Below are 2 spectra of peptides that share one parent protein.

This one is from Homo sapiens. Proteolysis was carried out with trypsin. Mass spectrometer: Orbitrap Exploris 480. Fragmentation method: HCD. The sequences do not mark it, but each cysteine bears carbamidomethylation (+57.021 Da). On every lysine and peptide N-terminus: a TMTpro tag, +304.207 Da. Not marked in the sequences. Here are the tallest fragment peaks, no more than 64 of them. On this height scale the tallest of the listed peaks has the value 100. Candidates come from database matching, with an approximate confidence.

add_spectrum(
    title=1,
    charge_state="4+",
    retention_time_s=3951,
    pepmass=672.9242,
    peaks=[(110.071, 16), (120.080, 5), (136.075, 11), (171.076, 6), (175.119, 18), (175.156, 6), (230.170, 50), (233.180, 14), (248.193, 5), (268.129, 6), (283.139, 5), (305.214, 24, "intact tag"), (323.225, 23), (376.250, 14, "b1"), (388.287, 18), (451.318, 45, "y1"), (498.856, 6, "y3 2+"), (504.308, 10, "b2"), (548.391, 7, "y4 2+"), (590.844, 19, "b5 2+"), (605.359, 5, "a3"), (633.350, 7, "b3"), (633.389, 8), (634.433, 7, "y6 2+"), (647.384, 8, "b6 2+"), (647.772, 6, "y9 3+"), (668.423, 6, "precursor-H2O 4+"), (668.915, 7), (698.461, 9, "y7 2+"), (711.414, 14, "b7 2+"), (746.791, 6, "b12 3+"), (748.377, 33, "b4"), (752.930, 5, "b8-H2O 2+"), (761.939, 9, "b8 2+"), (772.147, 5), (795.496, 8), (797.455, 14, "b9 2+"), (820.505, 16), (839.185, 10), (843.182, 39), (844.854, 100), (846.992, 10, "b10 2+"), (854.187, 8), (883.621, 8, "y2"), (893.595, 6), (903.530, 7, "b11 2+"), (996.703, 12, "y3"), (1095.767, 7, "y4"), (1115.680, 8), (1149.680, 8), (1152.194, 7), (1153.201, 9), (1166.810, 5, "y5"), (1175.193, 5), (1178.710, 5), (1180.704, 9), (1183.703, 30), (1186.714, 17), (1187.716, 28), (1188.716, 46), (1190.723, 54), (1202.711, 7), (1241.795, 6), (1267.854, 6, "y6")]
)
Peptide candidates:
1. AQEDKLQTAVLKK, probability 99%

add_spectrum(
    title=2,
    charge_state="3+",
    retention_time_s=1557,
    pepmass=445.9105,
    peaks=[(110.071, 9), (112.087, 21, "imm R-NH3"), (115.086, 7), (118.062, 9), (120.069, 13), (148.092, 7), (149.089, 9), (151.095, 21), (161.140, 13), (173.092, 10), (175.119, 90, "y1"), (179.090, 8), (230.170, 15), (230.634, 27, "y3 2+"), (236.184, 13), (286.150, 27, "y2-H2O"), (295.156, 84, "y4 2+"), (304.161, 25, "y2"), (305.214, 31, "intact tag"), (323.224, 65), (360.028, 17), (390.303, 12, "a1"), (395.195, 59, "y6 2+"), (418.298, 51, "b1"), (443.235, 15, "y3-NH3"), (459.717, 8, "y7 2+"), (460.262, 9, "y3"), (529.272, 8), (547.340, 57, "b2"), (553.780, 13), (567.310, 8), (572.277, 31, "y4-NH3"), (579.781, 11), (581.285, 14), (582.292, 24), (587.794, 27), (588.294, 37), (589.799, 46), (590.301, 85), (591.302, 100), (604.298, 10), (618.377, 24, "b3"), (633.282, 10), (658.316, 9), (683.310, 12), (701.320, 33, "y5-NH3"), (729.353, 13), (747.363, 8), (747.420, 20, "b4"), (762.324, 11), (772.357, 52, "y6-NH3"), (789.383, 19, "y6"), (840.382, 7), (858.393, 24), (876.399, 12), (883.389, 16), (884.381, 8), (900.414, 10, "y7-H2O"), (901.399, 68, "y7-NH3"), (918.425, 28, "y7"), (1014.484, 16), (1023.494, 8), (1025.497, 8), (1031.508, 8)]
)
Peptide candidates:
1. LEAEERER, probability 99%

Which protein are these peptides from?
Caldesmon (CALD1, Q05682).

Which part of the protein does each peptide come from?
LEAEERER (272-279), AQEDKLQTAVLKK (423-435).

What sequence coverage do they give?
Together they cover 21 out of 793 residues (3%).